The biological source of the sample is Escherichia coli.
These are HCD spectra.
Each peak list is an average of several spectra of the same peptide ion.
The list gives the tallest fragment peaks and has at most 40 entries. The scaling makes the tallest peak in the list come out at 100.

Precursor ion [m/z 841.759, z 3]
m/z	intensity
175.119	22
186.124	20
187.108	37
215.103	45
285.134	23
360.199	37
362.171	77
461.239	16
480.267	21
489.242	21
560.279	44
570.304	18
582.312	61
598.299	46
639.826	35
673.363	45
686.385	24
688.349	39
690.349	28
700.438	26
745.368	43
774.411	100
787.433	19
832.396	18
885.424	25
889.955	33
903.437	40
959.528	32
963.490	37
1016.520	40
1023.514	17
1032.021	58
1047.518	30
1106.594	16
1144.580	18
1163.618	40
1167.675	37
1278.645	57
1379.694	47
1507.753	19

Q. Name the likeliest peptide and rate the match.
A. DVFVHFSAIQTNGFK[+58.0055]TLAEGQR
Est. probability: 99%

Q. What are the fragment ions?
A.
y1 175.119
a2 187.108
b2 215.103
int. HF 285.134
y3 360.199
b3 362.171
b4 461.239
y4 489.242
y5 560.279
a5 570.304
b5 598.299
y11 2+ 639.826
y6 673.363
y12 2+ 690.349
b6 745.368
y7 774.411
b7 832.396
b8-H2O 885.424
y16 2+ 889.955
b8 903.437
y17 2+ 963.490
b9 1016.520
y18-NH3 2+ 1023.514
y18 2+ 1032.021
b10 1144.580
y11 1278.645
y12 1379.694
y13 1507.753

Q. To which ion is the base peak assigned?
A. The peak at m/z 774.411 is the ion y7, which here means the last 7 residues (TLAEGQR), charge 1+.